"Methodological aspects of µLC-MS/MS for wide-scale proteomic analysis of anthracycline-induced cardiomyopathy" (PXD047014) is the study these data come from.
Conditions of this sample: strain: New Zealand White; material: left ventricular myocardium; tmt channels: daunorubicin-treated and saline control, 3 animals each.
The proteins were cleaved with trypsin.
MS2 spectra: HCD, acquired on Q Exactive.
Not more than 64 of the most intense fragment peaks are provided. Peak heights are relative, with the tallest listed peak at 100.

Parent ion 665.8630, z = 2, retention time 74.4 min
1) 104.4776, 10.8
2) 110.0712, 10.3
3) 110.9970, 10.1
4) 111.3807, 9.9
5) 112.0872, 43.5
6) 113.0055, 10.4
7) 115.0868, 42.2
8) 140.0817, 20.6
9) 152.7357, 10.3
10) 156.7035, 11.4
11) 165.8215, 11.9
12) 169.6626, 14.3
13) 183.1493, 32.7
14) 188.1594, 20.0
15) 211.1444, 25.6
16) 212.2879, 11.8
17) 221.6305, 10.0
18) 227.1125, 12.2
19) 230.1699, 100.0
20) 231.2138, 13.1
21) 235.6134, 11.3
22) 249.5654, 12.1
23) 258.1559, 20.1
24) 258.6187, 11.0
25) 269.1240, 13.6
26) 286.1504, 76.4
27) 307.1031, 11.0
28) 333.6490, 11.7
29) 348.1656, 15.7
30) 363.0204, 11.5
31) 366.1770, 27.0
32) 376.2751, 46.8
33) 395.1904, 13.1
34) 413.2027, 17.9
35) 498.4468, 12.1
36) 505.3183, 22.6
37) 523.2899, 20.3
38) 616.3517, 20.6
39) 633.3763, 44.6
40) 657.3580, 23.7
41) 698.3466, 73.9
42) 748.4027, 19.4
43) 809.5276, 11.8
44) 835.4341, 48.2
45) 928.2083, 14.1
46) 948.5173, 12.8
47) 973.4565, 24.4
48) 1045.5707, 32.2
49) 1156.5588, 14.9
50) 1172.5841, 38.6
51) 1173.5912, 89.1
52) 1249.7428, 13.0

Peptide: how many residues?
9 residues.

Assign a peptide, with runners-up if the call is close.
1. (+42.01)-SRPLSDQEK(+229.16) - 99%

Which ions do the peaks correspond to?
imm. R-NH3 at 112.0872, cleaved tag at 230.1699, a_2 at 258.1559, b_2-NH3 at 269.1240, b_2 at 286.1504, b_3-NH3 at 366.1770, y_1 at 376.2751, int. PLSD at 413.2027, y_2 at 505.3183, y_7 2+ at 523.2899, y_3-NH3 at 616.3517, y_3 at 633.3763, b_6 at 698.3466, y_4 at 748.4027, y_5 at 835.4341, y_6 at 948.5173, y_7 at 1045.5707

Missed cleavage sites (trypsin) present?
No.

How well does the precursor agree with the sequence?
Calculated m/z 665.8618 implies an error of +1.7 ppm.

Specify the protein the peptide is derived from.
Glycogen phosphorylase, muscle form (PYGM, P00489), residues 2 to 10.